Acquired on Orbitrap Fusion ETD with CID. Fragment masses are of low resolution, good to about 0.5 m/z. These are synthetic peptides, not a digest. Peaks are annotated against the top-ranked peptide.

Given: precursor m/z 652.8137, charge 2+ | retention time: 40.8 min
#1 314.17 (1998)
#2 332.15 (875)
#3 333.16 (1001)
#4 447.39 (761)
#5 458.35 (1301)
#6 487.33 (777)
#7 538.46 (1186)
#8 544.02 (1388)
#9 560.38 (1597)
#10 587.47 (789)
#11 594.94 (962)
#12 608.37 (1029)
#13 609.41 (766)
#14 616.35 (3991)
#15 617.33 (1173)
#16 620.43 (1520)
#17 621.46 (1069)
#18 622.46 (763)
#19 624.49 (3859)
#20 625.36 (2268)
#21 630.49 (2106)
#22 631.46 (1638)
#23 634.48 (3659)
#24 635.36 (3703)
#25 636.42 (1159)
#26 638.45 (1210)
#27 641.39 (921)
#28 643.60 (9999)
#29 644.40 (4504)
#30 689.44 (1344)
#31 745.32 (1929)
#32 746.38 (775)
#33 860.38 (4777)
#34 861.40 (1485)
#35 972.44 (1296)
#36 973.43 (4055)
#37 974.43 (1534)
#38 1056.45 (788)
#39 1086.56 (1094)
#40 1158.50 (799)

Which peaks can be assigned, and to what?
333.16,y2+
616.35,y5+
745.32,y6+
860.38,y7+
973.43,y8+
487.33,y8++
1086.56,y9+
544.02,y9++
587.47,y10++
332.15,b3+
560.38,b5+
689.44,b6+
972.44,b9+
1158.50,b10+
314.17,b3-H2O+
643.60,parent-H2O++
617.33,y5+ 13C
746.38,y6+ 13C
861.40,y7+ 13C
974.43,y8+ 13C

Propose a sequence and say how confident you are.
MSILDEPGEWK
Estimated confidence: very strong, 99%
Could also be: none

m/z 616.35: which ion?
The signal at m/z 616.35 is annotated y5+: the last 5 residues (PGEWK), charge 1+.

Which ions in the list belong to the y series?
y2, y5, y6, y7, y8, y9 and y10.